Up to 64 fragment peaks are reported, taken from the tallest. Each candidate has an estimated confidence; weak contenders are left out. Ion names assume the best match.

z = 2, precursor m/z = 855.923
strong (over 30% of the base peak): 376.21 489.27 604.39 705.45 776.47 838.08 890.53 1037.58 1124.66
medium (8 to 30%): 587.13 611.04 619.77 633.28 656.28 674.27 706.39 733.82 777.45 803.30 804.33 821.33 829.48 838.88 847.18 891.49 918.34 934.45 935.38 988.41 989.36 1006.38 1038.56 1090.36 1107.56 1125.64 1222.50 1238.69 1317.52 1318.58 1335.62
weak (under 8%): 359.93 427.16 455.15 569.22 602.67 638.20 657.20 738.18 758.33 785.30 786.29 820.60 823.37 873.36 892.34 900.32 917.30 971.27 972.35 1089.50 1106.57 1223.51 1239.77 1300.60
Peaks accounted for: 376.21 is y1 +K(+229.16); 489.27 is y2 +L; 604.39 is y3 +D; 705.45 is y4 +T; 776.47 is y5 +A; 890.53 is y6 +N; 1037.58 is y7 +F; 1124.66 is y8 +S; 1238.69 is y9 +N; 619.77 is y9++; 733.82 is y11++ +DL; 587.13 is b5; 674.27 is b6 +S; 821.33 is b7 +F; 935.38 is b8 +N; 1006.38 is b9 +A; 1222.50 is b11 +TD; 1335.62 is b12 +L; 1106.57 is y8-H2O; 455.15 is b4-H2O; 569.22 is b5-H2O; 656.28 is b6-H2O; 803.30 is b7-H2O; 917.30 is b8-H2O; 918.34 is b8-NH3; 988.41 is b9-H2O; 1089.50 is b10-H2O; 1090.36 is b10-NH3; 1317.52 is b12-H2O; 1318.58 is b12-NH3; 1107.56 is b10 or y8-NH3; 847.18 is prec-H2O++; 706.39 is y4 iso1; 777.45 is y5 iso1; 891.49 is y6 iso1; 1038.56 is y7 iso1; 1125.64 is y8 iso1; 1223.51 is b11 iso1; 1239.77 is y9 iso1
Best match: EDDLNSFNATDLK(+229.16) [very strong, 99%]
PTMs: a TMT 6/10/11-plex tag on K13
Calculated mass: 1709.8311 Da
Matched intensity: 76%
Cleavages seen: 10 of 12
Species: Homo sapiens

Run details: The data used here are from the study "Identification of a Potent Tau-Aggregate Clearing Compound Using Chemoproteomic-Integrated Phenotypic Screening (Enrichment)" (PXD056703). The sample was sourced from Homo sapiens. The sample: strain: SH-SY5Y; material: cell lysate; extract: streptavidin enrichment of probe-labelled proteins. Digestion: trypsin. Instrument and fragmentation method: Orbitrap Fusion Lumos, CID. Low-resolution MS/MS; allow 0.5 m/z on fragment masses.